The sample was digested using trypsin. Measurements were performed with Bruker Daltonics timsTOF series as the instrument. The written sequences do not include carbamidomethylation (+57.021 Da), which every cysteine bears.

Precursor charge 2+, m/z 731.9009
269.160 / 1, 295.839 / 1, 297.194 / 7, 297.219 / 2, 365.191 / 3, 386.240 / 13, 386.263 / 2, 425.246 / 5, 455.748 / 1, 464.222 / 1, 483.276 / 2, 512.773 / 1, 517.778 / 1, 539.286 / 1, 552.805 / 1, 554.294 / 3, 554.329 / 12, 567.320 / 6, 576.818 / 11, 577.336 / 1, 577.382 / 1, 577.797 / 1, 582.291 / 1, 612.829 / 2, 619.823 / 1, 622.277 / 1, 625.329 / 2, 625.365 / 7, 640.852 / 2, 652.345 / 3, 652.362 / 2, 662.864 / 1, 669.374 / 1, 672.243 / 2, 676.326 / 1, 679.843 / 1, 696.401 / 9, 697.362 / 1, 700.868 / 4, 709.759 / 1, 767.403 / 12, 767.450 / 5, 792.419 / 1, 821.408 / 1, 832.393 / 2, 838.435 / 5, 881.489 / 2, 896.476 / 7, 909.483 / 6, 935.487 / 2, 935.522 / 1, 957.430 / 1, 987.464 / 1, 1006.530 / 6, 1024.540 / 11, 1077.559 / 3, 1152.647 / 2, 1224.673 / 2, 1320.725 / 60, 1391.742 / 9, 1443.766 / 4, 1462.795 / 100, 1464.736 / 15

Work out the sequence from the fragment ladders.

For precursor m/z 731.9009 and charge 2+: neutral mass 1461.787 Da.

The y ladder begins at 19.018 (water plus a proton) and is read from the C-terminus:
y ion 386.240: +367.222 = an unassigned stretch
y ion 554.329: +168.089 = tentatively A + P, order unknown
y ion 625.365: +71.036 = A
y ion 696.401: +71.036 = A
y ion 767.450: +71.049 = A
y ion 896.476: +129.026 = E
y ion 1024.540: +128.064 = Q
y ion 1152.647: +128.107 = K
y ion 1320.725: +168.078 = tentatively A + P, order unknown
Last y ion to MH+: 142.07 = maybe A + A

Reading the b ions from the N-terminus, with a proton (1.007) as the start:
b ion 567.320: +566.313 = an unassigned stretch
b ion 767.403: +200.083 = tentatively A + E, order unknown
b ion 838.435: +71.032 = A
b ion 909.483: +71.048 = A
b ion 1006.530: +97.047 = P
b ion 1077.559: +71.029 = A
What is left from the last b ion to MH+ less water: 367.22 = an unassigned stretch

Result: <142.07><168.078>KQEAAAPA<367.222>, incomplete where a mass is shown.

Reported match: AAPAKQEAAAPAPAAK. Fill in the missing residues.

142.07 Da is AA, whose residues add up to 142.074.
168.078 Da is PA, whose residues add up to 168.090.
367.222 Da is PAAK, whose residues add up to 367.222.
The whole peptide comes to 1461.794 Da, against 1461.787 measured.

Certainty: confident
Identified fragments: 297.194 -> PAK internal; 386.240 -> y4; 425.246 -> PAKQ internal; 512.773 -> y11++; 539.286 -> b12++; 554.294 -> PAKQE internal; 554.329 -> y6; 567.320 -> b6; 576.818 -> y12++; 625.329 -> PAKQEA internal; 625.365 -> y7; 652.362 -> y14-NH3++; 696.401 -> y8; 767.403 -> b8; 767.450 -> y9; 821.408 -> b9-NH3; 838.435 -> b9; 896.476 -> y10; 909.483 -> b10; 1006.530 -> b11; 1024.540 -> y11; 1077.559 -> b12; 1152.647 -> y12; 1320.725 -> y14; 1391.742 -> y15; 1462.795 -> prec